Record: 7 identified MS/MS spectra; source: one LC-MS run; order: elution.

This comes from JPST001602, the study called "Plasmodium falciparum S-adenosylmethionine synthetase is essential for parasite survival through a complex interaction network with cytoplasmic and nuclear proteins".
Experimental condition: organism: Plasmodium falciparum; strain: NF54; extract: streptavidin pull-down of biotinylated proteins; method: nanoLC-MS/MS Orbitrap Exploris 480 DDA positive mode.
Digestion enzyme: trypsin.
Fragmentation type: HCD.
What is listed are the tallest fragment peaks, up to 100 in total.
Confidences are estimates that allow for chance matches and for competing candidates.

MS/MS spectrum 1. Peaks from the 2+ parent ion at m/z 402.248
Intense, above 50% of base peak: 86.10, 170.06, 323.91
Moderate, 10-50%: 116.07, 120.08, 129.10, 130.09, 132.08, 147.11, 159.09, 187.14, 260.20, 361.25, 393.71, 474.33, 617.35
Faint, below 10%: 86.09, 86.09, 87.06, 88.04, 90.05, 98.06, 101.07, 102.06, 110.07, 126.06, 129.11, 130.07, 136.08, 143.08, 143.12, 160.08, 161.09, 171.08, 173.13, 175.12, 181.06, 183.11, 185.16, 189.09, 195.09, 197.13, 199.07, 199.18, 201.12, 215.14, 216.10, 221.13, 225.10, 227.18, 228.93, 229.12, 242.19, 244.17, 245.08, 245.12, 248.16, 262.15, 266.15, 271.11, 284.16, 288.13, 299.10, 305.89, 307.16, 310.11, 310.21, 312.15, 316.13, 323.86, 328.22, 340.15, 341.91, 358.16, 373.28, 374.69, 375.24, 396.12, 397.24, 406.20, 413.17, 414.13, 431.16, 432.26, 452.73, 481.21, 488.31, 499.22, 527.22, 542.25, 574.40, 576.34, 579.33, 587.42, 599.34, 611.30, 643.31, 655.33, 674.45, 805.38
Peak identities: 86.10: immonium L/I; 102.06: a1; 129.10: y1-H2O; 130.09: y1-NH3; 147.11: y1; 189.09: a2; 199.07: b2-H2O; 242.19: y2-H2O; 260.20: y2; 310.21: internal LIT-H2O; 312.15: b3-H2O; 328.22: internal LIT; 361.25: y3; 474.33: y4; 587.42: y5; 674.45: y6
Proposed sequence: ESLITLK, almost certain, 99%
Calculated monoisotopic mass: 802.4800 Da

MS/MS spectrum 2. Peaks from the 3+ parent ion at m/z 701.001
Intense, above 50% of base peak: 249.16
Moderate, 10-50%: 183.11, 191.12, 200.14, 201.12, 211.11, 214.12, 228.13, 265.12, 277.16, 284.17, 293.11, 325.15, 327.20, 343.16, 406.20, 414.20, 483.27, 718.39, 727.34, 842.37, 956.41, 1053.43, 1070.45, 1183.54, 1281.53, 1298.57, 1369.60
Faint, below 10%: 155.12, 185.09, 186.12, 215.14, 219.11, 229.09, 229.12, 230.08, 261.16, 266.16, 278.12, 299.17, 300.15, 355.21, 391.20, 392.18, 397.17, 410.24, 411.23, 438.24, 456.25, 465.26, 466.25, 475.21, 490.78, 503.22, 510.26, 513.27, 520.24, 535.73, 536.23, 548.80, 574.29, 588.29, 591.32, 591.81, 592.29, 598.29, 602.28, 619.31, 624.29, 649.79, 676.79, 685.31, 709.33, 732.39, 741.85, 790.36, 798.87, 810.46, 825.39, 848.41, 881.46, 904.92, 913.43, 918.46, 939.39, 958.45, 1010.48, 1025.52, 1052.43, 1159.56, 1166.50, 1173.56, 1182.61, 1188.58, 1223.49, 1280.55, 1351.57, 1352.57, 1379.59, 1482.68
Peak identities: 186.12: internal VN-CO; 200.14: internal NL-CO; 214.12: internal VN; 228.13: internal NL; 229.09: internal NN; 230.08: internal ND; 249.16: a2; 265.12: internal YE-CO; 266.16: y2-H2O; 277.16: b2; 284.17: y2; 293.11: internal YE; 299.17: internal NLA; 300.15: internal LAD; 325.15: internal EVN-H2O; 327.20: internal VNL; 343.16: internal EVN; 355.21: y3; 392.18: internal YEV; 406.20: b3; 414.20: internal NLAD; 456.25: internal EVNL; 465.26: y4-H2O; 466.25: y4-NH3; 483.27: y4; 535.73: y9²⁺; 536.23: y9²⁺ isotope; 591.32: a5; 598.29: y5; 602.28: b5-NH3; 619.31: b5; 649.79: y11²⁺; 676.79: y12-NH3²⁺; 685.31: y12²⁺; 709.33: y6-H2O; 727.34: y6; 732.39: b6; 741.85: y13²⁺; 790.36: y14-NH3²⁺; 798.87: y14²⁺; 842.37: y7; 848.41: y15²⁺; 918.46: b8; 939.39: y8-NH3; 956.41: y8; 1052.43: y9-H2O; 1053.43: y9-NH3; 1070.45: y9; 1166.50: y10-NH3; 1183.54: y10; 1280.55: y11-H2O; 1281.53: y11-NH3; 1298.57: y11; 1352.57: y12-NH3; 1369.60: y12; 1482.68: y13
Proposed sequence: IYEVNLADLNNDEDQAHK, almost certain, 99%
Calculated monoisotopic mass: 2099.9760 Da

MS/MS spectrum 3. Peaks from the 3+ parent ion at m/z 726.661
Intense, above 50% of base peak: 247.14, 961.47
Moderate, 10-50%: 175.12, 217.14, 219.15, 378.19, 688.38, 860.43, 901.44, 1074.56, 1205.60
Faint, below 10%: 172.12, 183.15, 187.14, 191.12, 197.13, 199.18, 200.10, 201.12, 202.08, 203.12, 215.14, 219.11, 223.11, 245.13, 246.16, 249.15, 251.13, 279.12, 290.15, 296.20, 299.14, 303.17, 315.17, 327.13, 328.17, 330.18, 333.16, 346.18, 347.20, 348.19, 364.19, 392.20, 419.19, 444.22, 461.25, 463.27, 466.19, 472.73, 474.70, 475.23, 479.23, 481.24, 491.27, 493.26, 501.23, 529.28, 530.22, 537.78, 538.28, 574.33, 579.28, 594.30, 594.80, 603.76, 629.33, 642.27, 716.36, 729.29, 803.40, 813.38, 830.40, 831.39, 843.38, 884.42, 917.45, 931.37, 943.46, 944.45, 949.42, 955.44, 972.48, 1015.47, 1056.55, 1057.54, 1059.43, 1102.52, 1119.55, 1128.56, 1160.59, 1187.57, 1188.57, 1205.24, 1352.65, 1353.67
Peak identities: 175.12: y1; 290.15: y2; 315.17: y5²⁺; 419.19: y3; 466.19: b8²⁺; 530.22: b9²⁺; 603.76: b10²⁺; 629.33: y5; 642.27: b5; 716.36: y6; 729.29: b6; 813.38: y7-NH3; 830.40: y7; 884.42: y8-NH3; 901.44: y8; 931.37: b8; 955.44: y9-NH3; 972.48: y9; 1059.43: b9; 1102.52: y10-NH3; 1119.55: y10
Proposed sequence: NENHFSMAQFAANSPIEDR, highly likely, 90%
Calculated monoisotopic mass: 2176.9596 Da

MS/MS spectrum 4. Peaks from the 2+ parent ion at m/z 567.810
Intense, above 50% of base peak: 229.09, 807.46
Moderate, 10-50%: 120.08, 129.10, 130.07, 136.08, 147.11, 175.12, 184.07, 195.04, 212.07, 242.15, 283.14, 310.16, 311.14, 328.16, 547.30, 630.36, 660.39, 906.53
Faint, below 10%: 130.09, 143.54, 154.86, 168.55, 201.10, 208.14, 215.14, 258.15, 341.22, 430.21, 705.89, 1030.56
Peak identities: 120.08: immonium F; 175.12: y1; 201.10: a2; 212.07: b2-NH3; 229.09: b2; 242.15: internal LQ; 310.16: b3-H2O; 311.14: b3-NH3; 328.16: b3; 547.30: y4; 660.39: y5; 807.46: y6; 906.53: y7
Proposed sequence: NNVFLQMLR, almost certain, 99%
Calculated monoisotopic mass: 1133.6015 Da

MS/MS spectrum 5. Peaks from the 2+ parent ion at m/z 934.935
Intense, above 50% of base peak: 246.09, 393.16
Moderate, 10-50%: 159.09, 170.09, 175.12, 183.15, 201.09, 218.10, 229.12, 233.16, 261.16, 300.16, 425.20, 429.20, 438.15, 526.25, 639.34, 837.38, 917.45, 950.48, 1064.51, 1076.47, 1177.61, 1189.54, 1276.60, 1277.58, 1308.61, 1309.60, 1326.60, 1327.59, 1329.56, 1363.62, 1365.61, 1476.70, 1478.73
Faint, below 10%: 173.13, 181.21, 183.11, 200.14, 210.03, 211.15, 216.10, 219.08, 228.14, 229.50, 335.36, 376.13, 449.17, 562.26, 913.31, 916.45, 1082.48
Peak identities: 218.10: a2; 233.16: internal FI-CO; 246.09: b2; 261.16: internal FI; 376.13: b3-NH3; 393.16: b3; 425.20: y3; 526.25: y4; 639.34: y5; 916.45: y7; 917.45: y7 isotope; 1076.47: y8; 1189.54: y9; 1276.60: y10; 1326.60: b11-NH3; 1363.62: y11; 1476.70: y12
Proposed sequence: NMFISSIC[+57.0215]NYLTYDK, almost certain, 99%
Calculated monoisotopic mass: 1867.8485 Da

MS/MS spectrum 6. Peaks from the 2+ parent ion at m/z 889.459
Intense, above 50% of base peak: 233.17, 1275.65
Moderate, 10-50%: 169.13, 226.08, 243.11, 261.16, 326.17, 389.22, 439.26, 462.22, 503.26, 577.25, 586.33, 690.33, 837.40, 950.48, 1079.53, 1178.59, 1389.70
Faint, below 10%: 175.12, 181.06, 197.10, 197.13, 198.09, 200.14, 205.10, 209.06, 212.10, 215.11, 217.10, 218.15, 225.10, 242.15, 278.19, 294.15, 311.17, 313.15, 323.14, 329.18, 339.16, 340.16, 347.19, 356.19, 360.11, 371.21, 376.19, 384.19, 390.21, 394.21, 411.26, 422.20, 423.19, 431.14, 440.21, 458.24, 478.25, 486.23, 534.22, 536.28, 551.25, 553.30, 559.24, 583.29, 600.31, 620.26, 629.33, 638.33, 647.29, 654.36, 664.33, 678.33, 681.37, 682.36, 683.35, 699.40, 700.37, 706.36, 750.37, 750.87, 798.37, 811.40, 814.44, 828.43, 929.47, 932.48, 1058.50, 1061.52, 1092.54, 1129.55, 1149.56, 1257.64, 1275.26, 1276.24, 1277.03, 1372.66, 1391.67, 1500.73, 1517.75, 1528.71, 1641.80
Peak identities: 169.13: internal PV-CO; 197.13: internal PV; 200.14: y2-H2O; 212.10: internal NP; 215.11: internal QN-CO; 218.15: y2; 233.17: a2; 242.15: internal LQ; 243.11: internal QN; 261.16: b2; 311.17: internal NPV; 326.17: internal PVE; 329.18: y3-H2O; 340.16: internal QNP; 347.19: y3; 356.19: internal LQN; 360.11: internal DDE; 371.21: b3-H2O; 376.19: internal FID; 389.22: b3; 431.14: internal DDEA; 439.26: internal PVEI; 440.21: internal NPVE; 462.22: y4; 486.23: b4-NH3; 503.26: b4; 559.24: y5-H2O; 577.25: y5; 583.29: b5-NH3; 586.33: internal PVEIF; 600.31: b5; 629.33: y11-H2O²⁺; 638.33: y11²⁺; 681.37: b6-H2O; 682.36: b6-NH3; 690.33: y6; 699.40: internal PVEIFI; 750.37: y13-H2O²⁺; 750.87: y13-NH3²⁺; 811.40: b7-NH3; 828.43: b7; 837.40: y7; 932.48: y8-H2O; 950.48: y8; 1061.52: y9-H2O; 1079.53: y9; 1178.59: y10; 1257.64: y11-H2O; 1275.65: y11; 1372.66: y12-NH3; 1389.70: y12; 1500.73: y13-NH3; 1517.75: y13
Proposed sequence: FLQNPVEIFIDDEAK, almost certain, 99%
Calculated monoisotopic mass: 1776.8934 Da

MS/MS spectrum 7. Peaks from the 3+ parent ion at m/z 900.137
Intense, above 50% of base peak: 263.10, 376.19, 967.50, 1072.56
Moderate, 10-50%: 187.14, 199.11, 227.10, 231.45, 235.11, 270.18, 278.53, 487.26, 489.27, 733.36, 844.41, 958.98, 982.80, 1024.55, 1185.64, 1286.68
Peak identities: 199.11: internal PT; 227.10: internal PE; 235.11: a2; 263.10: b2; 376.19: b3; 489.27: b4; 958.98: y17-NH3²⁺; 967.50: y17²⁺; 1072.56: y9; 1185.64: y10; 1286.68: y11
Proposed sequence: DFLLYIPTFTNSTIPEIAEKEEK, highly likely, 90%
Calculated monoisotopic mass: 2697.3789 Da